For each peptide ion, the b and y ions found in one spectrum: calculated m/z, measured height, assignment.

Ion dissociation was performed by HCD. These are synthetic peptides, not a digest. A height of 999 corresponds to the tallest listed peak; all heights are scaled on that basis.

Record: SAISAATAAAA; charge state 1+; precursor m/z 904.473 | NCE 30
159.076 280 b2
272.160 599 b3
359.193 380 b4
430.230 739 b5
501.267 999 b6
602.314 759 b7
673.352 819 b8
744.389 779 b9

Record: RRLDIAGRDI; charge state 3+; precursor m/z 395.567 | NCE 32
132.102 30 y1
157.108 60 b2^2
213.650 10 b3^2
247.129 30 y2
266.148 10 y5^2
271.164 999 b4^2
313.210 20 b2
327.706 20 b5^2
363.224 40 b6^2
391.735 60 b7^2
460.251 180 y4
531.289 509 y5
644.373 240 y6
759.400 30 y7
872.484 10 y8

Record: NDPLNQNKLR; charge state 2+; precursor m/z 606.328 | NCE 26
175.119 20 y1
230.077 50 b2
288.203 20 y2
327.130 20 b3
386.725 10 y6^2
443.267 10 y7^2
491.793 999 y8^2
530.341 20 y4
549.307 50 y9^2
658.399 30 y5
772.442 70 y6
885.526 20 y7
982.579 100 y8

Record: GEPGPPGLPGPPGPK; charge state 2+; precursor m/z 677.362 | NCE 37
187.071 20 b2
244.166 40 y2
284.124 20 b3
301.187 30 y3
325.187 30 y7^2
341.146 20 b4
398.240 60 y4
458.766 170 y10^2
495.293 190 y5
507.293 999 y11^2
535.803 30 y12^2
552.314 70 y6
584.330 80 y13^2
649.367 899 y7
762.451 50 y8
819.472 140 y9
916.525 529 y10
1013.578 100 y11
1070.599 130 y12
1167.652 20 y13

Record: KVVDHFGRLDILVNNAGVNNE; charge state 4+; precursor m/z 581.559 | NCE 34
148.060 400 y1
228.171 30 b2
262.103 220 y2
290.166 30 b5^2
327.239 20 b3
376.146 110 y3
389.880 100 b10^3
427.575 80 b11^3
442.266 140 b4
465.270 140 b12^3
498.293 80 b13^3
526.804 20 b9^2
532.236 20 y5
536.307 180 b14^3
574.321 270 b15^3
579.325 60 b5
584.317 390 b10^2
598.000 110 b16^3
603.273 10 y6
617.008 30 b17^3
640.859 729 b11^2
697.401 999 b12^2
726.393 50 b6
746.935 609 b13^2
783.415 30 b7
803.957 509 b14^2
860.978 330 b15^2
896.497 60 b16^2
925.008 310 b17^2
1167.627 20 b10
1280.711 20 b11

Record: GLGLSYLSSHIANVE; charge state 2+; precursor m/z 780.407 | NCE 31
148.060 260 y1
171.113 400 b2
228.134 999 b3
247.129 370 y2
341.218 130 b4
428.250 130 b5
432.209 50 y4
591.314 90 b6
600.325 50 b12^2
610.301 160 y11^2
682.352 130 y6
704.398 50 b7
769.384 110 y7
856.416 280 y8
969.500 300 y9
1015.521 60 b10
1128.605 90 b11
1132.563 190 y10
1199.642 170 b12
1219.595 420 y11
1313.685 220 b13
1389.701 90 y13

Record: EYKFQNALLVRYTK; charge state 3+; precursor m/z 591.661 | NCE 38
147.113 180 y1
248.160 80 y2
293.113 30 b2
333.700 30 y5^2
390.242 90 y6^2
411.224 70 y3
421.208 20 b3
446.784 60 y7^2
539.324 40 y9^2
567.325 210 y4
568.277 40 b4
603.354 30 y10^2
666.393 589 y5
676.888 100 y11^2
696.335 30 b5
740.935 90 y12^2
779.477 999 y6
810.378 40 b6
881.415 40 b7
892.561 420 y7
963.599 130 y8
1077.641 190 y9
1205.700 40 y10
1352.769 40 y11

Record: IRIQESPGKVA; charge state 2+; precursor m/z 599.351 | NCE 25
189.123 60 y2
270.192 20 b2
317.218 20 y3
471.293 60 y5
505.293 210 b9^2
511.335 30 b4
554.827 999 b10^2
558.325 50 y6
640.378 100 b5
727.410 290 b6
881.484 160 b8
1009.579 130 b9

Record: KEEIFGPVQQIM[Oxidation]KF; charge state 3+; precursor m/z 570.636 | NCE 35
166.086 280 y1
258.145 60 b2
277.654 10 y4^2
294.181 320 y2
324.174 30 b5^2
352.684 60 b6^2
387.187 60 b3
401.211 90 b7^2
441.217 270 y3
450.745 10 b8^2
500.271 190 b4
503.773 60 y8^2
532.284 20 y9^2
554.301 160 y4
578.803 20 b10^2
647.340 100 b5
682.359 110 y5
704.361 999 b6
801.414 20 b7
810.418 110 y6
900.483 140 b8
909.486 40 y7
1028.541 30 b9
1156.600 20 b10

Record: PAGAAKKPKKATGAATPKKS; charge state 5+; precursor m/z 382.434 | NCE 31
106.050 150 y1
169.097 360 b2
226.119 290 b3
230.150 430 y4^2
234.145 709 y2
280.674 80 y5^2
297.156 370 b4
312.695 70 b7^2
326.547 50 b10^3
351.711 30 y7^2
362.240 300 y3
368.193 230 b5
380.222 260 y8^2
383.908 50 b12^3
425.269 150 b9^2
426.594 110 b14^3
428.926 150 y13^3
430.745 90 y9^2
450.273 100 b15^3
459.293 999 y4
466.264 50 y10^2
496.288 210 b6
516.307 60 b17^3
530.311 70 y11^2
538.002 110 y16^3
560.340 250 y5
561.681 100 y17^3
594.359 50 y12^2
603.870 60 b13^2
624.383 150 b7
631.377 130 y6
639.388 140 b14^2
642.885 80 y13^2
674.907 60 b15^2
702.414 50 y7
725.430 190 b16^2
759.436 100 y8
860.484 30 y9
931.521 40 y10